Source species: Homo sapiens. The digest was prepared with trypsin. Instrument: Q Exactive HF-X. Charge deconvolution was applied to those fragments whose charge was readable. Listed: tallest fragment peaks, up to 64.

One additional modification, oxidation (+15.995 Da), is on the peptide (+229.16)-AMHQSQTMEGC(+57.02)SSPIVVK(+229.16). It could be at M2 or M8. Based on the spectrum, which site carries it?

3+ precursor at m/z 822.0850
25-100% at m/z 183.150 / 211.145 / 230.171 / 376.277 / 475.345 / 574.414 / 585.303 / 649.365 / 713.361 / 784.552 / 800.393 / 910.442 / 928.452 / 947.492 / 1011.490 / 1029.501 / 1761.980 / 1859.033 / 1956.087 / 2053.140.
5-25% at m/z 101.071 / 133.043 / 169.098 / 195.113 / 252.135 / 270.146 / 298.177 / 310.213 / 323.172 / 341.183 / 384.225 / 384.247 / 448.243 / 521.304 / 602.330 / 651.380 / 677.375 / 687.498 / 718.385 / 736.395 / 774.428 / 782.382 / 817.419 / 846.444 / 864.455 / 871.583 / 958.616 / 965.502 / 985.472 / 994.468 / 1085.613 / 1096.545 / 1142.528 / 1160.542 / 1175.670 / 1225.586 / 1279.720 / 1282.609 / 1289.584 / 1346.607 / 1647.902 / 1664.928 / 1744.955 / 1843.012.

When tested against b4 at 713.361, b6 at 928.452 and b7 at 1029.501, the placement at M2 holds and the placement at M8 does not. Modified at M2: (+229.16)-AM(+15.99)HQSQTMEGC(+57.02)SSPIVVK(+229.16).

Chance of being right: 0.99
Annotated peaks:
imm Q	101.07
imm C(cam)	133.04
internal PI-CO	183.15
internal PI	211.15
whole tag	230.17
internal SPI	298.18
internal PIV	310.21
y1	376.28
b2-CH4SO	384.25
b2	448.24
y2	475.35
b3-CH4SO	521.30
y3	574.41
b3	585.30
b4-CH4SO	649.37
y4	687.50
b4	713.36
y11++	718.39
b5-CH4SO	736.40
b5-H2O	782.38
y5	784.55
b5	800.39
b6-CH4SO	864.46
y6	871.58
b6-H2O	910.44
b6	928.45
y7	958.62
b7-CH4SO	965.50
b7-H2O	1011.49
b7	1029.50
b8-CH4SO	1096.55
b8-H2O	1142.53
b8	1160.54
y9	1175.67
b9-CH4SO	1225.59
b10-CH4SO	1282.61
b9	1289.58
b10	1346.61